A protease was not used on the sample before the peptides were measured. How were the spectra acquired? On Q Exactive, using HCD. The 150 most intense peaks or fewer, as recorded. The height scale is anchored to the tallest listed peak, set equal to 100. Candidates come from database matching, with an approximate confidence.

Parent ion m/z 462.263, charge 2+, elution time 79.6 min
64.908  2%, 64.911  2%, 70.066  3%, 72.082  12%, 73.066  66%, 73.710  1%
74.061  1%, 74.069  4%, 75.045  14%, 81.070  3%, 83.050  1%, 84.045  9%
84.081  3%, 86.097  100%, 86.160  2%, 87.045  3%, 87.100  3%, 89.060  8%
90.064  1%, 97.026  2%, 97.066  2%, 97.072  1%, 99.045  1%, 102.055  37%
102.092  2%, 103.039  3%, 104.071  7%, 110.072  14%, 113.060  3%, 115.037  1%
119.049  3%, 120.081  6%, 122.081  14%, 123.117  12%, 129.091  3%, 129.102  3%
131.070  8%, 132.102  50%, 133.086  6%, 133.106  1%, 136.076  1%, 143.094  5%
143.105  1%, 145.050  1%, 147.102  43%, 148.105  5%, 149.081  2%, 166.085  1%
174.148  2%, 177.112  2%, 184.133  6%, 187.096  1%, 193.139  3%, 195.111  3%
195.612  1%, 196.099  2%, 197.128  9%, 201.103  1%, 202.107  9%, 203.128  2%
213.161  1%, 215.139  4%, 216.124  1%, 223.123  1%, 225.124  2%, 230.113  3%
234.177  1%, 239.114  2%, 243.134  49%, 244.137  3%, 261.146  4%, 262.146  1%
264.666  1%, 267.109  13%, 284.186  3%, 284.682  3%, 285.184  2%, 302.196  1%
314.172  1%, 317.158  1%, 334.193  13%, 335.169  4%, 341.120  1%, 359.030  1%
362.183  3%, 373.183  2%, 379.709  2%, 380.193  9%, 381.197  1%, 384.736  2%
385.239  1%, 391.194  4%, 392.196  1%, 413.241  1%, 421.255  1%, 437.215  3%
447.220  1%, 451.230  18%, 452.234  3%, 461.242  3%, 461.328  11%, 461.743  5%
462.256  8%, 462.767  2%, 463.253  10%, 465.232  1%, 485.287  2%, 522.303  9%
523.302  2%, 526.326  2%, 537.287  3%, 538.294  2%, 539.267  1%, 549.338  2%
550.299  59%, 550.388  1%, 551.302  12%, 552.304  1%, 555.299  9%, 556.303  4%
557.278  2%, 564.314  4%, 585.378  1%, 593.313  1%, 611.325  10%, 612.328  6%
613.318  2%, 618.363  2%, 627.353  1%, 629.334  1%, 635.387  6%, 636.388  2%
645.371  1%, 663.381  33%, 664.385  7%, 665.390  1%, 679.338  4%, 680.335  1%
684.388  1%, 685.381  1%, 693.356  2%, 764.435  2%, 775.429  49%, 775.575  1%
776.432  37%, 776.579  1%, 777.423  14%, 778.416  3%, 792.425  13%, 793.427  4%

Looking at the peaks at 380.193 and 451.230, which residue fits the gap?
With a residue mass of 71.037, alanine (A) matches the gap of 71.037.

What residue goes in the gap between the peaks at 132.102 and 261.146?
The residue mass of glutamate (E) is 129.043, which matches the gap of 129.044.

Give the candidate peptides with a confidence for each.
HEIAVLEL (confidence 99%)

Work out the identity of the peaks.
y1 = 132.102, y2 = 261.146, b2 = 267.109, b3 = 380.193, b4 = 451.230, b5 = 550.299, b6 = 663.381, b7 = 792.425, y2-H2O = 243.134, y5-H2O = 526.326, b3-H2O = 362.183, b6-H2O = 645.371, a2 = 239.114, a5 = 522.303, a6 = 635.387, a7 = 764.435, VL internal = 213.161, EIA internal = 314.172, EIAV internal = 413.241, V immonium = 72.082, E-H2O immonium = 84.045, L/I immonium = 86.097, E immonium = 102.055, H immonium = 110.072, L/I immonium M+1 = 87.100, y1 M+1 = 133.106, y2-H2O M+1 = 244.137, y2 M+1 = 262.146, b3 M+1 = 381.197, b4 M+1 = 452.234, a5 M+1 = 523.302, b5 M+1 = 551.302, b5 M+2 = 552.304, a6 M+1 = 636.388, b6 M+1 = 664.385, b6 M+2 = 665.390, b7 M+1 = 793.427